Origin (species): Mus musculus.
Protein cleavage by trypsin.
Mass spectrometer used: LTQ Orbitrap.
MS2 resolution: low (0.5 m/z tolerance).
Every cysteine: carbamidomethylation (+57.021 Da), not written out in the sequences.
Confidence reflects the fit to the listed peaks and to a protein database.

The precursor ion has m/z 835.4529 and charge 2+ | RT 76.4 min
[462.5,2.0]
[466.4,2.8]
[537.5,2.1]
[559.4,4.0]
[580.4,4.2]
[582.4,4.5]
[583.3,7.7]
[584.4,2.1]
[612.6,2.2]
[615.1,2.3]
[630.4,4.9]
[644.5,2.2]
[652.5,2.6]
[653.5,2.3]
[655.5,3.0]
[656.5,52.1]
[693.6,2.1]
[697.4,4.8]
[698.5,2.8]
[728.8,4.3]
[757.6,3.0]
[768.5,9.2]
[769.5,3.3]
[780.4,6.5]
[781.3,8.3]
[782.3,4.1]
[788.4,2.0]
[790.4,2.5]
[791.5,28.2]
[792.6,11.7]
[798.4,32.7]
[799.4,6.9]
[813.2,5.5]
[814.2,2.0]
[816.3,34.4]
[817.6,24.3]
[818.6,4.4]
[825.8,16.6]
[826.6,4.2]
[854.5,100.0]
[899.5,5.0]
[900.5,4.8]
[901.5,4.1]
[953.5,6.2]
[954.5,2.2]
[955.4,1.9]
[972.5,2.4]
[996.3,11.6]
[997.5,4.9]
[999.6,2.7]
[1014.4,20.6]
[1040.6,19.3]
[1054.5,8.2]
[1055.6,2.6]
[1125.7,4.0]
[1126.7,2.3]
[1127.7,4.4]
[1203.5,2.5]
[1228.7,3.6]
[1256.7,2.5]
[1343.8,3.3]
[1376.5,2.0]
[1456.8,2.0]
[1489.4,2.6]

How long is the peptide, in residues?
15 residues.

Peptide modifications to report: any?
Yes. Modification entry: a heavy SILAC label on R15.

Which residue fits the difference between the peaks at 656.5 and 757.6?
A residue mass of 101.0, that of threonine (T), matches the observed gap of 101.1.

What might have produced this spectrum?
NVLDTSWPTPPPALR[Label:13C(6)]
Certainty: high

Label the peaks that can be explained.
462.5: y4
559.4: y5
630.4: b6
656.5: y6
728.8: y13++
757.6: y7
798.4: b7-H2O
816.3: b7
854.5: y8
996.3: b9-H2O
1014.4: b9
1040.6: y9
1127.7: y10
1228.7: y11
1343.8: y12
1456.8: y13